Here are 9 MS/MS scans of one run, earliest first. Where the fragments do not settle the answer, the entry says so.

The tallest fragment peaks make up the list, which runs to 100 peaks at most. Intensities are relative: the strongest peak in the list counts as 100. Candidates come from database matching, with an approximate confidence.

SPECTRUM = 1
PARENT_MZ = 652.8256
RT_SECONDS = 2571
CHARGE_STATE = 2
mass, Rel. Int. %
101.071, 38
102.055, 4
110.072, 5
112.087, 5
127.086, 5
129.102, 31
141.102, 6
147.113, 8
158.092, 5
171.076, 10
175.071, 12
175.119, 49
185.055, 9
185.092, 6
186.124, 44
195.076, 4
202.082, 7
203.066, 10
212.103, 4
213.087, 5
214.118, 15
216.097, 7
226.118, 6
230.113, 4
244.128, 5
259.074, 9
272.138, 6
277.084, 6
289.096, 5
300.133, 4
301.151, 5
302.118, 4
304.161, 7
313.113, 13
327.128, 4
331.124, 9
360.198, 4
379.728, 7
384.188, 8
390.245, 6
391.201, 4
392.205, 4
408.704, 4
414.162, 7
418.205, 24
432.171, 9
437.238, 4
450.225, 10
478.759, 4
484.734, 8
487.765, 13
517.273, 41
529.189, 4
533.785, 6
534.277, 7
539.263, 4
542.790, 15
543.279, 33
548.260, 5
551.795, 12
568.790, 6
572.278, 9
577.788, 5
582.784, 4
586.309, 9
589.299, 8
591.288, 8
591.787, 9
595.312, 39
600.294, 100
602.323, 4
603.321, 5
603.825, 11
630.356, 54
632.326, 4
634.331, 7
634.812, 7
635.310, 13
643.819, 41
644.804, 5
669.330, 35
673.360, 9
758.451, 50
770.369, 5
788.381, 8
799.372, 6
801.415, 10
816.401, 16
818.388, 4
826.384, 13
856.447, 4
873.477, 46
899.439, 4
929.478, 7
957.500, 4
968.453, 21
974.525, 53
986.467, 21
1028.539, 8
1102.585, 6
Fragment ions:
  175.119 y1
  304.161 y2
  418.205 y3
  517.273 y4
  630.356 y5
  758.451 y6
  379.728 y6^2
  873.477 y7
  437.238 y7^2
  974.525 y8
  487.765 y8^2
  1102.585 y9
  551.795 y9^2
  595.312 y10^2
  203.066 b2
  331.124 b3
  432.171 b4
  788.381 b7
  158.092 y1-NH3
  856.447 y7-NH3
  957.500 y8-NH3
  478.759 y8-H2O^2
  542.790 y9-H2O^2
  543.279 y9-NH3^2
  586.309 y10-H2O^2
  185.055 b2-H2O
  313.113 b3-H2O
  414.162 b4-H2O
  529.189 b5-H2O
  770.369 b7-H2O
  175.071 a2
  643.819 precursor-H2O^2
  186.124 internal VN-CO
  212.103 internal QT-H2O
  214.118 internal VN
  216.097 internal SQ
  230.113 internal QT
  244.128 internal DK
  101.071 immonium Q
  102.055 immonium E
  112.087 immonium R-NH3
Likeliest peptide: N[Deamidated]SQTDKLVNER [99%]

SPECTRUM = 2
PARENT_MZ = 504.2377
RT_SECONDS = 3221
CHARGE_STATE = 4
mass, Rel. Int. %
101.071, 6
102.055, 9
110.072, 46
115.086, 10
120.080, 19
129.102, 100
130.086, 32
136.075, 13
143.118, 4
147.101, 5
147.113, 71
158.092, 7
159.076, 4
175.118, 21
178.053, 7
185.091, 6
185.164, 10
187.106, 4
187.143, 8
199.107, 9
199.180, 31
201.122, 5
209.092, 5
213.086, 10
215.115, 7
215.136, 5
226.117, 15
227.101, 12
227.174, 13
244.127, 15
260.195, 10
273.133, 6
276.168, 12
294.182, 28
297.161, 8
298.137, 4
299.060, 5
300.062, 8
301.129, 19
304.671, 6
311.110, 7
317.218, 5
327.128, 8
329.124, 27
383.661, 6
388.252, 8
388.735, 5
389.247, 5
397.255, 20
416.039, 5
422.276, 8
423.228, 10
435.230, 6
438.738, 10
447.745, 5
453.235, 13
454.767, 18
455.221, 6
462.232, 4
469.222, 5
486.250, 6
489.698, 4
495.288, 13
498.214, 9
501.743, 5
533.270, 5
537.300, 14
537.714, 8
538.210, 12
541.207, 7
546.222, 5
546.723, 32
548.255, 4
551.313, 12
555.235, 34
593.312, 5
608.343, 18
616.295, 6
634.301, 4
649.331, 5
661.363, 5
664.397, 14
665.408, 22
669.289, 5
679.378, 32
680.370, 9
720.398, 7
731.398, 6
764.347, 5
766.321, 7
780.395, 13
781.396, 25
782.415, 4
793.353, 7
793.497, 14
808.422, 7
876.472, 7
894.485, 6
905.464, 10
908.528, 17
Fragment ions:
  147.113 y1
  294.182 y2
  422.276 y3
  537.300 y4
  608.343 y5
  304.671 y5^2
  679.378 y6
  808.422 y7
  905.464 y8
  453.235 y8^2
  616.295 y11^2
  329.124 b2
  541.207 b4
  669.289 b5
  498.214 b8^2
  555.235 b9^2
  129.102 y1-H2O
  130.086 y1-NH3
  276.168 y2-H2O
  661.363 y6-H2O
  501.743 y9-NH3^2
  311.110 b2-H2O
  766.321 b6-NH3
  383.661 b6-NH3^2
  489.698 b8-NH3^2
  546.222 b9-H2O^2
  546.723 b9-NH3^2
  301.129 a2
  185.091 internal PD-CO
  199.107 internal PE-CO
  209.092 internal PE-H2O
  213.086 internal PD
  227.101 internal PE
  244.127 internal DK
  298.137 internal PEA
  327.128 internal NPD
  455.221 internal PDKN
  462.232 internal ADKF
  102.055 immonium E
  110.072 immonium H
  120.080 immonium F
  136.075 immonium Y
Likeliest peptide: [Formyl]-YHPDKNPDNPEAADKFK [85%]

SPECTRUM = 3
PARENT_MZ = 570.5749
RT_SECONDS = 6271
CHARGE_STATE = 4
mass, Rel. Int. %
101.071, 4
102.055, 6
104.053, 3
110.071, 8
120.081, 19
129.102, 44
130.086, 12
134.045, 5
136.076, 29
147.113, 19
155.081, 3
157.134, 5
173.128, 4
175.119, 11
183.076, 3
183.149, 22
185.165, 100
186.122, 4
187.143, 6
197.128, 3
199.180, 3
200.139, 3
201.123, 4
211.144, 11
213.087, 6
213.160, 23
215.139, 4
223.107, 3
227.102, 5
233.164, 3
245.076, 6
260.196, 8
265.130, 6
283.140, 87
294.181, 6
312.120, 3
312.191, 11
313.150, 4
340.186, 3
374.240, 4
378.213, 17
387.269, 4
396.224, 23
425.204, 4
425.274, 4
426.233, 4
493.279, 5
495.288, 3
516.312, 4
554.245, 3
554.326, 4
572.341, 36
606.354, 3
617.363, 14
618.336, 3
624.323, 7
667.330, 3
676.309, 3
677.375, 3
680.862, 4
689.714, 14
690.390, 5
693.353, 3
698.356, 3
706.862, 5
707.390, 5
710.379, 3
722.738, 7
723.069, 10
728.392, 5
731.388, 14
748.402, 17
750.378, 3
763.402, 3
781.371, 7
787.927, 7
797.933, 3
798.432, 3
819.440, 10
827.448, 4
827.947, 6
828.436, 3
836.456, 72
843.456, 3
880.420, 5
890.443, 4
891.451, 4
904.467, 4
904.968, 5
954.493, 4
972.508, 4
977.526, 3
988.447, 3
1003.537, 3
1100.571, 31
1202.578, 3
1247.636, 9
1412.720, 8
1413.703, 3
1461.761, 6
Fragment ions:
  147.113 y1
  260.196 y2
  374.240 y3
  572.341 y5
  972.508 y8
  1100.571 y9
  1247.636 y10
  624.323 y10^2
  680.862 y11^2
  1461.761 y12
  731.388 y12^2
  787.927 y13^2
  836.456 y14^2
  977.526 y17^2
  689.714 y18^3
  722.738 y19^3
  213.160 b2
  129.102 y1-H2O
  130.086 y1-NH3
  554.326 y5-H2O
  954.493 y8-H2O
  827.448 y14-H2O^2
  827.947 y14-NH3^2
  185.165 a2
  183.149 internal PI-CO
  186.122 internal GK
  187.143 internal IT-CO
  197.128 internal IT-H2O
  211.144 internal PI
  213.087 internal DP
  215.139 internal IT
  283.140 internal N[Ammonia-loss]GK
  294.181 internal PIT-H2O
  312.191 internal PIT
  313.150 internal PTN
  396.224 internal IN[Ammonia-loss]GK
  425.274 internal PITI
  426.233 internal PTNI
  101.071 immonium Q
  102.055 immonium E
  120.081 immonium F
  723.069 y19^3 M+1
Likeliest peptide: LVIN[Ammonia-loss]GKPITIFQERDPTNIK [70%]

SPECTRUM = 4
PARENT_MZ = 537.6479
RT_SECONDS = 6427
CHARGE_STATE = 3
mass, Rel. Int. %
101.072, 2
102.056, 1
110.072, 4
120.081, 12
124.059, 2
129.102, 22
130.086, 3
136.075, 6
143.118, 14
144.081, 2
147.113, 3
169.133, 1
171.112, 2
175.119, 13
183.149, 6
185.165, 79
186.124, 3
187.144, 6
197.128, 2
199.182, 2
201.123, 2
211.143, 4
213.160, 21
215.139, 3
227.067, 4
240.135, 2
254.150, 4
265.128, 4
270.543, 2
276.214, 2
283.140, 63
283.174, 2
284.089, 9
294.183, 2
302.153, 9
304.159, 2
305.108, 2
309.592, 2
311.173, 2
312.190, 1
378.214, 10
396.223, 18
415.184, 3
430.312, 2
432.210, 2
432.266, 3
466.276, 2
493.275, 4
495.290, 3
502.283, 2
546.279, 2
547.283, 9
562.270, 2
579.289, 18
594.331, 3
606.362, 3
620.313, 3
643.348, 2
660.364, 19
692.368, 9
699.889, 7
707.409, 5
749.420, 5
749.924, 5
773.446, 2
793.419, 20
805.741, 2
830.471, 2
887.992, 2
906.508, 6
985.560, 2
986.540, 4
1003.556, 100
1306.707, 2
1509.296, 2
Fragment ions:
  175.119 y1
  304.159 y2
  579.289 y4
  692.368 y5
  793.419 y6
  906.508 y7
  1003.556 y8
  502.283 y8^2
  643.348 y11^2
  699.889 y12^2
  749.420 y13^2
  213.160 b2
  493.275 y8-H2O^2
  185.165 a2
  183.149 internal PI-CO
  186.124 internal GK
  187.144 internal IT-CO
  197.128 internal IT-H2O
  211.143 internal PI
  215.139 internal IT
  283.140 internal N[Ammonia-loss]GK
  283.174 internal GKP
  294.183 internal PIT-H2O
  312.190 internal PIT
  396.223 internal IN[Ammonia-loss]GK
  101.072 immonium Q
  102.056 immonium E
  120.081 immonium F
  749.924 y13^2 M+1
Likeliest peptide: LVIN[Ammonia-loss]GKPITIFQER [75%]

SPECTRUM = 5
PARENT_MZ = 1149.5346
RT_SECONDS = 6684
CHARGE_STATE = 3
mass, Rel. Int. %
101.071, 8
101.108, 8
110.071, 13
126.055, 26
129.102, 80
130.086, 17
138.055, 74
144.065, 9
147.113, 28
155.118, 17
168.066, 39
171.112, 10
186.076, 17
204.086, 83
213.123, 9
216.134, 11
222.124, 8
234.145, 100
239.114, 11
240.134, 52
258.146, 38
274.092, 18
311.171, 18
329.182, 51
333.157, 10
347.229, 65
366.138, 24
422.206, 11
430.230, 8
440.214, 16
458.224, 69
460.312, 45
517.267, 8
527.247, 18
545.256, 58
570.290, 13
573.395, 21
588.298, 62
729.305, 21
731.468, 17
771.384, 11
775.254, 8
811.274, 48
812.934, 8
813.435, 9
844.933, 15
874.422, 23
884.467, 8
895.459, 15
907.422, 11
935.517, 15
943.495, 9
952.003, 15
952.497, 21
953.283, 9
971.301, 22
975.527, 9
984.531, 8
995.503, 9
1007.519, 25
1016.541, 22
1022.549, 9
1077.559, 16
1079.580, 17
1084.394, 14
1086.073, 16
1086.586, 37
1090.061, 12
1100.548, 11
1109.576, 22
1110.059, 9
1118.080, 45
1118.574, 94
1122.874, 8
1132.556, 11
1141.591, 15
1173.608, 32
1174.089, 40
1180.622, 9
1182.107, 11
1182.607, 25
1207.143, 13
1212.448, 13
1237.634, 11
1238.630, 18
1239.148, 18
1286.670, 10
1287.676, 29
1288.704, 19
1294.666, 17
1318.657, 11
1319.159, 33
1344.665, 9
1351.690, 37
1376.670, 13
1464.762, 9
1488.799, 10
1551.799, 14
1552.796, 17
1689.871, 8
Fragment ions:
  147.113 y1
  234.145 y2
  347.229 y3
  460.312 y4
  573.395 y5
  731.468 y7
  935.517 y9
  1022.549 y10
  1079.580 y11
  1180.622 y12
  1237.634 y13
  1294.666 y14
  1351.690 y15
  1464.762 y16
  1551.799 y17
  844.933 y18^2
  895.459 y19^2
  952.003 y20^2
  1118.080 y23^2
  1182.107 y24^2
  1238.630 y25^2
  1318.657 y26^2
  258.146 b2
  329.182 b3
  458.224 b4
  545.256 b5
  811.274 b7
  971.301 b8
  1084.394 b9
  1212.448 b10
  129.102 y1-H2O
  130.086 y1-NH3
  216.134 y2-H2O
  812.934 y18-CH4SO^2
  943.495 y20-NH3^2
  1007.519 y21-NH3^2
  1086.073 y23-CH4SO^2
  1109.576 y23-NH3^2
  1173.608 y24-NH3^2
  1286.670 y26-CH4SO^2
  240.134 b2-H2O
  311.171 b3-H2O
  440.214 b4-H2O
  527.247 b5-H2O
  953.283 b8-H2O
  101.108 a1
  430.230 a4
  171.112 internal LG
  239.114 internal TH
  333.157 internal QGF
  101.071 immonium Q
  110.071 immonium H
  813.435 y18-CH4SO^2 M+1
  952.497 y20^2 M+1
  1118.574 y23^2 M+1
  1182.607 y24^2 M+1
  1319.159 y26^2 M+1
  1552.796 y17 M+1
Likeliest peptide: KEAESC[Trioxidation]DC[Carbamidomethyl]LQGFQLTHSLGGGTGSGM[Oxidation]GTLLISK [85%]

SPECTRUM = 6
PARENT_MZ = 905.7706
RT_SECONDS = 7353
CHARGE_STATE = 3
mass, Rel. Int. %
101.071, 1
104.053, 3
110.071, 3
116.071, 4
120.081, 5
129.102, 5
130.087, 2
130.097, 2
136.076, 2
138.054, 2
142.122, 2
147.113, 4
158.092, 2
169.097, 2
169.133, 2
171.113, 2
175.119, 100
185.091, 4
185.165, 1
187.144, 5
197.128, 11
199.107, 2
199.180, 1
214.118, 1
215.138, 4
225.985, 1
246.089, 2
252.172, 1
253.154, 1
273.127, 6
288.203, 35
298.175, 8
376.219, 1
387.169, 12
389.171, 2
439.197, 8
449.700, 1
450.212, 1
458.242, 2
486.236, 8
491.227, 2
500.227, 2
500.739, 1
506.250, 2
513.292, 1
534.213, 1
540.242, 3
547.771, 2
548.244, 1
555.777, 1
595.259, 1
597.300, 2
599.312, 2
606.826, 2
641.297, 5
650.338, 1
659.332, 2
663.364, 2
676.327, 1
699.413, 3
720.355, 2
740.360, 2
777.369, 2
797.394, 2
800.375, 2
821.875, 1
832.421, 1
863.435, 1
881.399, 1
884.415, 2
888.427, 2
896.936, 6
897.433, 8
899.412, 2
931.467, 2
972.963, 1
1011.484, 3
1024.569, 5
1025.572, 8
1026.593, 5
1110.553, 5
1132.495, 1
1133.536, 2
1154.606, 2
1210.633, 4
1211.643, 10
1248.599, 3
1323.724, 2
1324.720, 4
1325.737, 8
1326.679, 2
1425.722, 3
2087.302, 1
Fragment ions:
  175.119 y1
  288.203 y2
  439.197 y3
  540.242 y4
  641.297 y5
  740.360 y6
  884.415 y8
  1132.495 y10
  215.138 b2
  1326.679 b12
  1425.722 b13
  158.092 y1-NH3
  197.128 b2-H2O
  298.175 b3-H2O
  659.332 b6-H2O
  187.144 a2
  171.113 internal TP-CO
  199.107 internal TP
  104.053 immonium M
  110.071 immonium H
  136.076 immonium Y
Likeliest peptide: LTTPTYGDLNHLVSATM[Oxidation]SGVTTC[Trioxidation]LR [90%]

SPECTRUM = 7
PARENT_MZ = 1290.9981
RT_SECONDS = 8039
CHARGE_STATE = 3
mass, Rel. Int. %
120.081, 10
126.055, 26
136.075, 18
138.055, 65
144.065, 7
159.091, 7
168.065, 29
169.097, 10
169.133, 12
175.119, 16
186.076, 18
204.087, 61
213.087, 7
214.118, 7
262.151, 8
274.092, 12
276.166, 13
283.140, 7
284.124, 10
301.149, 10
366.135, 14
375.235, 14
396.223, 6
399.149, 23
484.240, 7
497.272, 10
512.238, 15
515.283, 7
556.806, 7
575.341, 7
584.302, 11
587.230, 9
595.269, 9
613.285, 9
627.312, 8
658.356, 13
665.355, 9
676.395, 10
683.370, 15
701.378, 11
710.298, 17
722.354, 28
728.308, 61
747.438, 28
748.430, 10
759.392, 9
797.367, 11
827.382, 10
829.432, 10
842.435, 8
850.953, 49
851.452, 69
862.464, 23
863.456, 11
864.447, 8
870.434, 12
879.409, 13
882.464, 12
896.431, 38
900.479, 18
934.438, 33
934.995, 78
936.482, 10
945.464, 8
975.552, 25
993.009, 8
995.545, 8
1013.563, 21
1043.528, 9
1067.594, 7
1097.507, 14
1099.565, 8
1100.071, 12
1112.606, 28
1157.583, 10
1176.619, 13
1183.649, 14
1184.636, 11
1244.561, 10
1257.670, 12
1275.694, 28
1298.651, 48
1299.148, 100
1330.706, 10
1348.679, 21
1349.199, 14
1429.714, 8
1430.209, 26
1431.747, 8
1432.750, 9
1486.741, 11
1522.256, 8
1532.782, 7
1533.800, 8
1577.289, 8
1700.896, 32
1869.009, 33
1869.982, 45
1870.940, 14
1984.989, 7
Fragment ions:
  175.119 y1
  262.151 y2
  375.235 y3
  575.341 y5
  676.395 y6
  747.438 y7
  862.464 y8
  975.552 y9
  1112.606 y10
  556.806 y10^2
  1183.649 y11
  1330.706 y12
  1431.747 y13
  1532.782 y14
  1700.896 y16
  850.953 y16^2
  1869.009 y18
  934.995 y18^2
  1099.565 y21^2
  1298.651 y25^2
  1429.714 y27^2
  214.118 b2
  301.149 b3
  515.283 b5
  701.378 b7
  829.432 b8
  900.479 b9
  1013.563 b10
  1176.619 b11
  1275.694 b12
  842.435 y16-NH3^2
  1577.289 y30-NH3^2
  283.140 b3-H2O
  284.124 b3-NH3
  396.223 b4-H2O
  497.272 b5-H2O
  584.302 b6-H2O
  683.370 b7-H2O
  882.464 b9-H2O
  995.545 b10-H2O
  1257.670 b12-H2O
  1869.982 b18-H2O
  1870.940 b18-NH3
  1984.989 b19-H2O
  993.009 b19-H2O^2
  169.097 internal PA
  213.087 internal DP
  399.149 internal PADD
  512.238 internal PADDL
  613.285 internal PADDLT
  120.081 immonium F
  136.075 immonium Y
  851.452 y16^2 M+1
  1100.071 y21^2 M+1
  1299.148 y25^2 M+1
  1430.209 y27^2 M+1
  1432.750 y13 M+1
Likeliest peptide: [Formyl]-KGSITSVQAIYVPADDLTDPAPATTFAHLDATTVLSR [55%]; or K[Formyl]GSITSVQAIYVPADDLTDPAPATTFAHLDATTVLSR [30%]

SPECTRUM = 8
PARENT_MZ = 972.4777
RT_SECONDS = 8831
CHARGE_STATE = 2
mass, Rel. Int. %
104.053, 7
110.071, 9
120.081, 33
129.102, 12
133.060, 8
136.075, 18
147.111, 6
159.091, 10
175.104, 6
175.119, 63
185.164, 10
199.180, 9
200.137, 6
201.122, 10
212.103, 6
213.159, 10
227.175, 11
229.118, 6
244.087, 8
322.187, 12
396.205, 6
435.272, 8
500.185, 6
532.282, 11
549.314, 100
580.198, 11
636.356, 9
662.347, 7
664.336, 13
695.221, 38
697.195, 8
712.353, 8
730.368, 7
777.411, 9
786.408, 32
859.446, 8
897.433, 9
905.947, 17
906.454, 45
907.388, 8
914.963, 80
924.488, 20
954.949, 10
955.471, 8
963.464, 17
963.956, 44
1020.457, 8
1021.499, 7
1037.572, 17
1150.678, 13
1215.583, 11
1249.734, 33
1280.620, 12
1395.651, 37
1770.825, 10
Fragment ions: none
Likeliest peptide: unknown

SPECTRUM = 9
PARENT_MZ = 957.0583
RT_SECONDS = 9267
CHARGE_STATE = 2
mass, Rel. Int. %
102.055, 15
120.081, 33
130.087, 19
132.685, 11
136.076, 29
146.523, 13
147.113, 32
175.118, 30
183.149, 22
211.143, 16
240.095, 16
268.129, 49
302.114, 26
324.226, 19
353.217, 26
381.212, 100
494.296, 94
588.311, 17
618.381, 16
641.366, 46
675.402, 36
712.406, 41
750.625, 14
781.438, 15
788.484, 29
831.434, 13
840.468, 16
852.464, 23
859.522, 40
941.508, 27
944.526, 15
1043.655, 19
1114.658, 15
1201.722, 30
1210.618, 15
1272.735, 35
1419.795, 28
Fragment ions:
  147.113 y1
  618.381 y6
  675.402 y7
  788.484 y8
  859.522 y9
  1043.655 y11
  1201.722 y13
  1272.735 y14
  268.129 b3
  381.212 b4
  494.296 b5
  641.366 b6
  712.406 b7
  941.508 b10
  130.087 y1-NH3
  852.464 b9-H2O
  353.217 a4
  183.149 internal PI-CO
  211.143 internal PI
  324.226 internal PIL
  120.081 immonium F
Likeliest peptide: [Formyl]-AAPILFASAALALGSSLALK [90%]

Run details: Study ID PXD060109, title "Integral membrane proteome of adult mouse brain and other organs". The sample originates from Mus musculus. The sample: genotype: wild type; material: forebrain; extract: integral membrane fraction (carbonate-extracted); time: adult. The peptides result from digestion with trypsin.